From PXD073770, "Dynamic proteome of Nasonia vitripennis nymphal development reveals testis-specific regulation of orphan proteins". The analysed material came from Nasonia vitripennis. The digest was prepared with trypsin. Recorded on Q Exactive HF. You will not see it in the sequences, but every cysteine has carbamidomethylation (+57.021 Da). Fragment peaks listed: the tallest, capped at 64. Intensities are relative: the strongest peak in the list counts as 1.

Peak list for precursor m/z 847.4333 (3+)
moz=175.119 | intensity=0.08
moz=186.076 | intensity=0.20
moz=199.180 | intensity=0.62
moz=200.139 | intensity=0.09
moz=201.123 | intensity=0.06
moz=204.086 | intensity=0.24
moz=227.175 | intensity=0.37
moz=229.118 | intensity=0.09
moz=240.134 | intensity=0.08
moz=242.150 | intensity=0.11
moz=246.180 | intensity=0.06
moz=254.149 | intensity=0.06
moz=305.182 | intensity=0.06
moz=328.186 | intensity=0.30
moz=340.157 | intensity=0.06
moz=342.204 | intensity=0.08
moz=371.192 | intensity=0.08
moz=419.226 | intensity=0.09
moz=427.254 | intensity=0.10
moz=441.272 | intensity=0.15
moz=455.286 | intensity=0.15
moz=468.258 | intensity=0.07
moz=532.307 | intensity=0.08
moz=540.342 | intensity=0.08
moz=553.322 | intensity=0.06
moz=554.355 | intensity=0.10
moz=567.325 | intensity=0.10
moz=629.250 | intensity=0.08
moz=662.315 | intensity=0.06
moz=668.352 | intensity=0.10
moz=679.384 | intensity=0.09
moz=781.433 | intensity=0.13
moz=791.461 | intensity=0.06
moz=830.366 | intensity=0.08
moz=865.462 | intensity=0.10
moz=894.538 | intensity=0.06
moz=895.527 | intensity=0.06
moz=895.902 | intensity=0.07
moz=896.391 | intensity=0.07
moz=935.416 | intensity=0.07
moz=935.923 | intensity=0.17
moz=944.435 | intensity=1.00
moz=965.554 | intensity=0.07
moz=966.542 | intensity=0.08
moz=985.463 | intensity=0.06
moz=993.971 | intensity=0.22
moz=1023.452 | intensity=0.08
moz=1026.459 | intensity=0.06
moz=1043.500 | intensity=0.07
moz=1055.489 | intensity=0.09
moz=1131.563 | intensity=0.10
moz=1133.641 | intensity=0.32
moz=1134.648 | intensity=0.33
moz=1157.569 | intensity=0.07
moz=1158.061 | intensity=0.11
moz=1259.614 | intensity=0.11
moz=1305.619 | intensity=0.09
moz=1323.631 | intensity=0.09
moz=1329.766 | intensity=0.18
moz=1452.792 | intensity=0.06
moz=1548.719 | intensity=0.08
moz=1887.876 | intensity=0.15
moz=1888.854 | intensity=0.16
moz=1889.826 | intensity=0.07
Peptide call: IILDVVPNQSSDQHEWFLNSAK
Reliability: 99%
Modified residues: none
Calculated mass: 2539.2707 Da
Intensity explained: 58%
Backbone bonds with an ion: 13 of 21
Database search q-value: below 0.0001
Protein's organism: Nasonia vitripennis
Observed mass: 2539.278 Da
Fragment matches: 199.180 a(2)+ | 200.139 y(2)-H2O+ | 201.123 y(2)-NH3+ | 227.175 b(2)+ | 229.118 int. LD | 305.182 y(3)+ | 328.186 int. LDV | 342.204 int. ILD | 419.226 y(4)+ | 427.254 int. LDVV | 441.272 int. ILDV | 455.286 b(4)+ | 532.307 y(5)+ | 554.355 b(5)+ | 629.250 int. PNQSSD | 679.384 y(6)+ | 830.366 y(14)-NH3++ | 865.462 y(7)+ | 895.902 y(15)++ | 935.416 y(16)-H2O++ | 935.923 y(16)-NH3++ | 944.435 y(16)++ | 985.463 y(17)-NH3++ | 993.971 y(17)++ | 1043.500 y(18)++ | 1131.563 y(9)+ | 1157.569 y(20)++ | 1158.061 y(20)++ isotope | 1259.614 y(10)+ | 1548.719 y(13)+ | 1887.876 y(16)+
Another precursor seems to contribute: AAMEEFAAIKDQVPAAILDQHLR, 3+, precursor 846.45. Ions: 175.119 y(1)+ | 553.322 y(4)+ | 668.352 y(5)+ | 781.433 y(6)+ | 965.554 y(8)+ | 1133.641 y(10)+ | 1305.619 b(12)+